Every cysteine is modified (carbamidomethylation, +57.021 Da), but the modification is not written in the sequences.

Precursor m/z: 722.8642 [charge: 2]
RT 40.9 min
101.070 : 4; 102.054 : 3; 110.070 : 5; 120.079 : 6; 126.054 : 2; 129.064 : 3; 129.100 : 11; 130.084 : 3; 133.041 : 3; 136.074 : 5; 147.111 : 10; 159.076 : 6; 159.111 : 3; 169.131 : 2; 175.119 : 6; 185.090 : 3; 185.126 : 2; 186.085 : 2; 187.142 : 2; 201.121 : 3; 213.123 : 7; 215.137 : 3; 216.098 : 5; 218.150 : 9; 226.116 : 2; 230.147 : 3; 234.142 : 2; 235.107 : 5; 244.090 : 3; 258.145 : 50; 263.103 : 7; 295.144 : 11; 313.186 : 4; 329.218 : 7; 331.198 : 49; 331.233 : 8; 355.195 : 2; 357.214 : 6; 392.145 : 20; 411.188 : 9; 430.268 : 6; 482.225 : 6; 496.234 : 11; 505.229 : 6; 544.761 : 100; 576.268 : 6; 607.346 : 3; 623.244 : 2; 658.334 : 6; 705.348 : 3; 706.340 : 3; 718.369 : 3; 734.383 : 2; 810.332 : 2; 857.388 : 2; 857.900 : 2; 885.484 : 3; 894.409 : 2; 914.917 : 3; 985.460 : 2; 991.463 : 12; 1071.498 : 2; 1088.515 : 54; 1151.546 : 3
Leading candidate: TGVVPPCTNVTSGR
Est. probability: 99%
Elemental formula: C59H101N19O21S
Calculated mass: 1443.7140 Da
Precursor mass error: -0.1 ppm
Matched intensity: 50%
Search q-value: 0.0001
Measured neutral mass: 1443.714 Da
Marked peaks:
133.041  imm. C(cam)
159.076  b2
175.119  y1
201.121  int. VT
216.098  int. TN
230.147  a3
258.145  b3
329.218  a4
357.214  b4
496.234  y9(2+)
544.761  y10(2+)
734.383  y7
894.409  y8
991.463  y9
1071.498  y10-NH3
1088.515  y10

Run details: Organism(s): Giardia lamblia ATCC 50803. Sample conditions: material: trophozoite cells; medium: TYI-S-33; strain: WB-C6; genotype: parental, metronidazole sensitive. Proteolysis was carried out with trypsin. How were the spectra acquired? On Q Exactive Plus, using HCD.